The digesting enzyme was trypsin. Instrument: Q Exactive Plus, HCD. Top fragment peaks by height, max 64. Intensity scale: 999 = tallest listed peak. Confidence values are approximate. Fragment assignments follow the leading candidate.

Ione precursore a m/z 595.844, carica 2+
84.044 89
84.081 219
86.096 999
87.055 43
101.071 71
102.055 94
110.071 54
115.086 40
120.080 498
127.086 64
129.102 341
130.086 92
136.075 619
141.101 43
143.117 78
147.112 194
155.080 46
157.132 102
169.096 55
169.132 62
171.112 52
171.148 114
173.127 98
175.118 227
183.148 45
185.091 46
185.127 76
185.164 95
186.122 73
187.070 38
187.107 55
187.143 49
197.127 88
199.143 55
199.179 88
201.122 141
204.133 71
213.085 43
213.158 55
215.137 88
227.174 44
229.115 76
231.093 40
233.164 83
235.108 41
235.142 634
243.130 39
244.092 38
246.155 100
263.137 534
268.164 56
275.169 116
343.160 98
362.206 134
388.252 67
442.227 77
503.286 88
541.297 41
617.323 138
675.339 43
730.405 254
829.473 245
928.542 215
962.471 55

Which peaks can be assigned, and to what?
y1 +K (147.11); y2 +G (204.13); y3 +A (275.17); y4 +I (388.25); y6 +ND (617.32); y7 +L (730.41); y8 +V (829.47); y9 +V (928.54); b2 +VY (263.14); b3 +V (362.21); y1-H2O (129.10); y1-NH3 (130.09); y2-H2O (186.12); y2-NH3 (187.11); a2 (235.14); IA-CO internal (157.13); VV-CO internal (171.15); IA internal (185.13); VL-CO internal (185.16); VV internal (199.14); DI-CO internal (201.12); VL internal (213.16); DI internal (229.12); LND internal (343.16); VLND internal (442.23); immonium K-NH3 (84.08); immonium L/I (86.10); immonium N (87.06); immonium Y (136.08)

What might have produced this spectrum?
VYVVLNDIAGK (0.99)

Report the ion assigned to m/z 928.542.
The peak at m/z 928.542 belongs to y9, i.e. the last 9 residues (VVLNDIAGK), charge 1+.